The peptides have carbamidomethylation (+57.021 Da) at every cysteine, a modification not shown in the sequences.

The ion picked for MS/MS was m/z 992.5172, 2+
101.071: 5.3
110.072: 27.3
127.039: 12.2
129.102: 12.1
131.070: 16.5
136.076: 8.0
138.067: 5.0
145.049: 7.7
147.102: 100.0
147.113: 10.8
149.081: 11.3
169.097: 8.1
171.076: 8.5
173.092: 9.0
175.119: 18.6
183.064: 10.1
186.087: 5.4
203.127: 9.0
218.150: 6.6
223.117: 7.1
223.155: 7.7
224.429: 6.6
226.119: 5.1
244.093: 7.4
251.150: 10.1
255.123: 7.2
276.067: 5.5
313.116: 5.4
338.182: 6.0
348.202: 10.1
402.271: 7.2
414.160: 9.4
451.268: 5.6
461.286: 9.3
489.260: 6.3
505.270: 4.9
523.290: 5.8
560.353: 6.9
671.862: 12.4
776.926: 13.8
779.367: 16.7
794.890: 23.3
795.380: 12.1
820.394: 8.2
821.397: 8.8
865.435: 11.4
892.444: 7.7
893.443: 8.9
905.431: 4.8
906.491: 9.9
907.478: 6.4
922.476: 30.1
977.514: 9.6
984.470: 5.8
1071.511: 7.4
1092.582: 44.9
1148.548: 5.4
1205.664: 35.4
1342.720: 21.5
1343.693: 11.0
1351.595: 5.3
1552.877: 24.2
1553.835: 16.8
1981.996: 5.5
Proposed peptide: GDASTPLHLVAGTGNAAIYR
How sure: high
Mods: none
Matched intensity: 43%
Precursor neutral mass: 1983.020 Da
Residues whose order the peaks leave open: G1-D2, S4-T5, P6-L7, V10-A11, G12-A17
Fragment annotation: 110.072 imm. H, 136.076 imm. Y, 175.119 y1, 244.093 b3, 313.116 b4-H2O, 338.182 y2, 348.202 internal PLH, 414.160 b5-H2O, 451.268 y3, 461.286 internal PLHL, 505.270 y4-NH3, 560.353 internal PLHLV, 671.862 y13 2+, 776.926 y15 2+, 779.367 b8, 892.444 b9, 905.431 y9-NH3, 906.491 y18 2+, 922.476 y9, 1092.582 y11, 1205.664 y12, 1342.720 y13, 1552.877 y15

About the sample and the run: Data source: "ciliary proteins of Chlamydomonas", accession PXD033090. The sample derives from Chlamydomonas reinhardtii. Experimental condition: strain: 21gr (CC-1690, mt+); genotype: wild type; material: cilia. Protease: trypsin. The instrument in this experiment was Q Exactive HF; ions were fragmented by HCD.